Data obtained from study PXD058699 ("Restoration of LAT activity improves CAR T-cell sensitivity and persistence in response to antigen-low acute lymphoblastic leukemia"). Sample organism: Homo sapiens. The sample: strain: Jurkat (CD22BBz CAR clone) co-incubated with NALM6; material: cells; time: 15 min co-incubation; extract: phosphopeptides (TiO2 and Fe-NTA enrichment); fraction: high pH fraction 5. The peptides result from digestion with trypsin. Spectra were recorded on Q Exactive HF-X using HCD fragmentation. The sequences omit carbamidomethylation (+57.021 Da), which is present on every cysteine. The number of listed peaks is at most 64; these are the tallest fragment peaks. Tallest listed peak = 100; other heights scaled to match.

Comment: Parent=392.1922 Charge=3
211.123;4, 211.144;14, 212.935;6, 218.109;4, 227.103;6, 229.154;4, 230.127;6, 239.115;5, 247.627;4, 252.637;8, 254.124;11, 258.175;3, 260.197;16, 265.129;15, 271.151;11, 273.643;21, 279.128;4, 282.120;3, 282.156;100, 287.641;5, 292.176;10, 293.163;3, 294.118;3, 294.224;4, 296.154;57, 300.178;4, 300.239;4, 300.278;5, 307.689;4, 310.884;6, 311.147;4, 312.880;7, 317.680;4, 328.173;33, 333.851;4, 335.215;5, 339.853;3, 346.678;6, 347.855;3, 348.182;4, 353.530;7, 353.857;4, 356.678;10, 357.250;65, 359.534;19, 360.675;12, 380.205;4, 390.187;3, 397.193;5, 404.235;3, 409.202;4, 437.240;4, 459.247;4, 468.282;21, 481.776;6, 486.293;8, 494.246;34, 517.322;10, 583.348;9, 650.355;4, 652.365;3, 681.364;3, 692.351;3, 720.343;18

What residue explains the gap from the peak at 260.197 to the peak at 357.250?
Measured gap 97.053 versus residue mass 97.053: a match to proline (P).

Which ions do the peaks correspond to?
357.250 is y3 | 296.154 is b6-98^2 | 494.246 is b5-98 | 328.173 is b3 | 468.282 is y4-18 | 359.534 is parent-98^3 | 720.343 is b7-98 | 260.197 is y2 | 211.144 is internal PL | 360.675 is b7-98^2 | 271.151 is b2 | 254.124 is b2-17 | 292.176 is y5^2 | 583.348 is y5 | 486.293 is y4 | 481.776 is y9-98^2 | 227.103 is internal PE | 247.627 is b5-98^2 | 437.240 is internal PEPL | 300.178 is a3 | 311.147 is b3-17 | 409.202 is b8-98^2 | 652.365 is y6-98

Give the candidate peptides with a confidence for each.
NRGPS[Phospho]PEPLK, high

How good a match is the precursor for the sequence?
The theoretical value, m/z 392.1921, yields a relative error of +0.4 ppm.

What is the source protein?
Centromere protein I (CENPI, Q92674), residues 280 to 289.